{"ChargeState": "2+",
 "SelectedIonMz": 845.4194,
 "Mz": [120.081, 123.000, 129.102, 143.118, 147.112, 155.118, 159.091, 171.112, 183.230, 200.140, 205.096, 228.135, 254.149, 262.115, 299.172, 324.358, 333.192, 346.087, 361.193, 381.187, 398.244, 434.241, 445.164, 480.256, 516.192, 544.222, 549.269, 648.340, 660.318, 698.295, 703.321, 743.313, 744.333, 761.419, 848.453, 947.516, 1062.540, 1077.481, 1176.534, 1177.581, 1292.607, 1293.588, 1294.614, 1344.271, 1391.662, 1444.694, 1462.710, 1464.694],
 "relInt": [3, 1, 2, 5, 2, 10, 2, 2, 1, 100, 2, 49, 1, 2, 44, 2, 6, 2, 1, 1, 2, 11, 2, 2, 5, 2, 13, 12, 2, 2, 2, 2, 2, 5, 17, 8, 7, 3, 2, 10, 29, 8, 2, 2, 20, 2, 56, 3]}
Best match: (+57.02)-AVAVDDDVSIVDTWK, moderate
Precursor neutral mass: 1688.824 Da
Peak identities: y1 +K (147.112); y2 +W (333.192); y3 +T (434.241); y4 +D (549.269); y5 +V (648.340); y6 +I (761.419); y7 +S (848.453); y8 +V (947.516); y9 +D (1062.540); y10 +D (1177.581); y11 +D (1292.607); y12 +V (1391.662); y13 +A (1462.710); b2 +(+57.02)-AV (228.135); b3 +A (299.172); b4 +V (398.244); b7 +DDD (743.313); y1-H2O (129.102); y13-H2O (1444.694); a2 (200.140); int. VA-CO (143.118); int. VA (171.112); int. DDD (346.087); W immonium (159.091)

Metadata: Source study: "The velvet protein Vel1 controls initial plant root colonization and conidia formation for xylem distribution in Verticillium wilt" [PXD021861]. Sample from Verticillium dahliae JR2. Sample conditions: strain: JR2; material: mycelium; medium: potato dextrose medium; time: 72 h growth; extract: GFP-Trap affinity pull-down. Digestion of the proteins employed trypsin. Spectrometer: Q Exactive HF. Multiply charged fragments may be listed at their singly charged m/z, since the data were charge-deconvoluted.